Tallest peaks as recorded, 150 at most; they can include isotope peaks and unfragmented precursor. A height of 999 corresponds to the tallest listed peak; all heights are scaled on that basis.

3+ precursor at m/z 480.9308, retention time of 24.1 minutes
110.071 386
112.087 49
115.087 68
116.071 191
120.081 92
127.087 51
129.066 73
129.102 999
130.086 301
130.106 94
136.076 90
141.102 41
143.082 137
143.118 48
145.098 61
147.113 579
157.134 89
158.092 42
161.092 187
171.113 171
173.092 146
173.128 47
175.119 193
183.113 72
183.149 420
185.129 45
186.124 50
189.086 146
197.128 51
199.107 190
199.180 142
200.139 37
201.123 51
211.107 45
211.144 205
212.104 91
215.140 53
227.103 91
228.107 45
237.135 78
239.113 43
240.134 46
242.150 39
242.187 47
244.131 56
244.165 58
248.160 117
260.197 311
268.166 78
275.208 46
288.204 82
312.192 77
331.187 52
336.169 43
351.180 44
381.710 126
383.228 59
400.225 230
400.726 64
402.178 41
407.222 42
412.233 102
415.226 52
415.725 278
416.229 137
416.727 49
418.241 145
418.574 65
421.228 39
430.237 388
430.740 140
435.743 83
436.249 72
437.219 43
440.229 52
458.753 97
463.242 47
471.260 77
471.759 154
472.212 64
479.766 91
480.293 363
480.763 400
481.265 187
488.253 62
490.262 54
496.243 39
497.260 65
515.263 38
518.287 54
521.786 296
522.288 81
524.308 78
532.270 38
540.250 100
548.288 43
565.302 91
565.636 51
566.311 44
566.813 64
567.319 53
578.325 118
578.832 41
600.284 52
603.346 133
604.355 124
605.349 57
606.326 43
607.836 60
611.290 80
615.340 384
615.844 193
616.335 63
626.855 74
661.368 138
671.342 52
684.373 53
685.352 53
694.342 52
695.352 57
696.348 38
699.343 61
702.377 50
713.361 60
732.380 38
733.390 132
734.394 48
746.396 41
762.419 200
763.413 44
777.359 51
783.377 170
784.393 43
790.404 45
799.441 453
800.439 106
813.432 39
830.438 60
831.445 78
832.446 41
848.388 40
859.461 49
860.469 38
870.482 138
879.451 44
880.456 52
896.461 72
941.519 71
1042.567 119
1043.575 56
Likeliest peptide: STPLTAAPGGRGDLK
Confidence: confident, 99%
Calculated mass: 1439.7732 Da | Precursor mass error: -1.9 ppm | Bond coverage: 8 of 14
Fragment annotation:
112.087  immonium R-NH3
129.102  y1-H2O+
130.086  y1-NH3+
130.106  y1-H2O+ M+1
147.113  y1+
161.092  a2+
189.086  b2+
212.104  internal PGG
240.134  internal AAP
242.187  y2-H2O+
244.131  internal TAA
260.197  y2+
312.192  internal TPL
383.228  internal PLTA
400.225  y8++
400.726  y8++ M+1
418.241  y13+++
418.574  y13+++ M+1
435.743  y9++
471.260  y10++
521.786  y11++
522.288  y11++ M+1
540.250  internal PGGRGD
578.325  y12++
578.832  y12++ M+1
626.855  y13++
684.373  y7-H2O+
685.352  y7-NH3+
799.441  y8+
800.439  y8+ M+1
870.482  y9+
941.519  y10+
1042.567  y11+
1043.575  y11+ M+1

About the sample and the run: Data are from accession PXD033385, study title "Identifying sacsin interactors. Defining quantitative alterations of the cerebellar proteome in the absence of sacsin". Species in the dataset: Homo sapiens and Mus musculus. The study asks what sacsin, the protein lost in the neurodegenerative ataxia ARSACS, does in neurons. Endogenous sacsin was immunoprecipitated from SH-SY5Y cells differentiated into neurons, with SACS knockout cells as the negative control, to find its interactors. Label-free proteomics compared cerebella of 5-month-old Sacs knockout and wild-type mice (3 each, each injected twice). Recorded for this sample: strain: C57BL/6; material: cerebellum; genotype: wild type; extract: whole tissue lysate (8 M urea); method: Orbitrap Exploris 480. The sample was digested using trypsin. MS/MS fragmentation: HCD.